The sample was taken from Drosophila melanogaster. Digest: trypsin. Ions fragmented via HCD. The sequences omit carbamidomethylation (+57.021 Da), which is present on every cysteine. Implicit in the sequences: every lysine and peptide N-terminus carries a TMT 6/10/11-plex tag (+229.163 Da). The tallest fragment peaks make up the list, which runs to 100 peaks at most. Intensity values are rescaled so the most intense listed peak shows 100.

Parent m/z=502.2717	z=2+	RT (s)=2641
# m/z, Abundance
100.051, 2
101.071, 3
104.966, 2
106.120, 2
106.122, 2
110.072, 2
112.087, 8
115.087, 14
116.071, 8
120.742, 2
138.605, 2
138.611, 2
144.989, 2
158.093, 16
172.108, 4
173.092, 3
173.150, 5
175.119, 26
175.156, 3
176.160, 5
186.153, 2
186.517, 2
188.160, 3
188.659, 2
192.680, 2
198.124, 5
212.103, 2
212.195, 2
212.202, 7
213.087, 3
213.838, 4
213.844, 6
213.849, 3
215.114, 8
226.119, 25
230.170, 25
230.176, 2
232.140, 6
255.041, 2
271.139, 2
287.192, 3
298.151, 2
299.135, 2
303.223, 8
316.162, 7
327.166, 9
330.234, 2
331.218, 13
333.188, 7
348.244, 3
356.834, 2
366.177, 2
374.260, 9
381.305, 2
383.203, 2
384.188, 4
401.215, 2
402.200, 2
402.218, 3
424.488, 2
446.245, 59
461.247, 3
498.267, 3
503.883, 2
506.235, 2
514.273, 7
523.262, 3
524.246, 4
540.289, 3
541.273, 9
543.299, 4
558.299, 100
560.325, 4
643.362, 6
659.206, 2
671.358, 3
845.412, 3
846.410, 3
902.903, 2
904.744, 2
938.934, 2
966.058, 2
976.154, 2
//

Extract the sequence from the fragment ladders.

With m/z 502.2717 and charge 2+, the precursor has a neutral mass of 1002.529 Da.

y ions in order from the C-terminus, measured from water plus a proton (19.018):
y1 175.119: +156.101 = R
y2 232.140: +57.021 = G
y3 333.188: +101.048 = T
y4 461.247: +128.059 = Q
y5 558.299: +97.052 = P
Last y ion to whole peptide (MH+): 445.24 = tentatively D + T, or E + S, after taking off the terminal +229.16, order unknown

The b ladder begins at 1.007 (a proton) and is read from the N-terminus:
b1 331.218: +330.211 = T with the terminal +229.16
b2 446.245: +115.027 = D
b3 543.299: +97.054 = P
b4 671.358: +128.059 = Q
From: last b ion; to: whole peptide (MH+ - H2O); difference: 314.17 = a gap (residues unknown)

With a calculated mass of 1002.530 Da, TDPQTGR is the matched peptide.

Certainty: very high, 99%
Matched peaks:
| m/z | ion |
|---|---|
| 101.071 | imm(Q) |
| 112.087 | imm(R-NH3) |
| 158.093 | y1-NH3 |
| 175.119 | y1 |
| 198.124 | internal-PQ-CO |
| 213.087 | internal-DP |
| 215.114 | y2-NH3 |
| 226.119 | internal-PQ |
| 230.170 | cleaved tag |
| 232.140 | y2 |
| 271.139 | y5-NH3^2 |
| 303.223 | a1 |
| 316.162 | y3-NH3 |
| 327.166 | internal-PQT |
| 331.218 | b1 |
| 333.188 | y3 |
| 384.188 | internal-PQTG |
| 446.245 | b2 |
| 461.247 | y4 |
| 540.289 | y5-H2O |
| 541.273 | y5-NH3 |
| 543.299 | b3 |
| 558.299 | y5 |
| 643.362 | a4 |
| 671.358 | b4 |